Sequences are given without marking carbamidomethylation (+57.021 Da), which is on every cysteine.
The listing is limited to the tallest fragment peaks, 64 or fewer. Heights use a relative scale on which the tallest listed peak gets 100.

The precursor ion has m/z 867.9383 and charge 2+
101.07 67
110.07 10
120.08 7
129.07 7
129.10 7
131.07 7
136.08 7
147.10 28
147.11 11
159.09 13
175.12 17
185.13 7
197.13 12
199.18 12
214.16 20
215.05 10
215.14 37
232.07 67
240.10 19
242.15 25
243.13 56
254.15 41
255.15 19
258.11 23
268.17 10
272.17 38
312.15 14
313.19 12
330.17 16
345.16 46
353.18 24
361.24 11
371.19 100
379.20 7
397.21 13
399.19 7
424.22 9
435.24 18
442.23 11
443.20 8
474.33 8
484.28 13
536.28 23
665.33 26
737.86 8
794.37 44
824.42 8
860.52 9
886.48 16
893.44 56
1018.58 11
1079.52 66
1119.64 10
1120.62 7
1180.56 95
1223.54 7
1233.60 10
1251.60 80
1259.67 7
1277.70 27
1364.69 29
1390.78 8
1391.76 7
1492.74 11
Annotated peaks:
175.12	y(1) +R
272.17	y(2) +P
435.24	y(3) +Y
536.28	y(4) +T
665.33	y(5) +E
794.37	y(6) +E
893.44	y(7) +V
1079.52	y(8) +W
1180.56	y(9) +T
1251.60	y(10) +A
1364.69	y(11) +L
1492.74	y(12) +Q
243.13	b(2) +IE
371.19	b(3) +Q
484.28	b(4) +L
255.15	y(2)-NH3
1233.60	y(10)-H2O
737.86	y(12)-H2O++
353.18	b(3)-H2O
824.42	b(7)-H2O
215.14	a(2)
185.13	int. LA
214.16	int. QL-CO
240.10	int. EQ-H2O
242.15	int. QL
258.11	int. EQ
313.19	int. QLA
442.23	int. EQLA
101.07	Q immonium
136.08	Y immonium
159.09	W immonium
Peptide call: IEQLATWVEETYPR
Chance of being right: 0.99
Formula: C79H119N19O25
Calculated monoisotopic mass: 1733.8625 Da
Precursor error: -0.2 ppm
Share of listed intensity explained: 67%
Bonds covered: 12 of 13
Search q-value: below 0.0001
From protein: Dynein-1-beta heavy chain, flagellar inner arm I1 complex (DHC10, Q9MBF8)
Location: 4348-4361
Order taken from the database: I1-E2

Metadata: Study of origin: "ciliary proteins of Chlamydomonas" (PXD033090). Source species: Chlamydomonas reinhardtii. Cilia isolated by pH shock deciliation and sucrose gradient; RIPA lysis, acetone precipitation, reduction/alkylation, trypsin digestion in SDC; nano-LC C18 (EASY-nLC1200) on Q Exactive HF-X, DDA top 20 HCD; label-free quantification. Recorded for this sample: strain: 21gr (CC-1690, mt+); genotype: wild type; material: cilia. Cleaved with trypsin. Precursors were fragmented using HCD.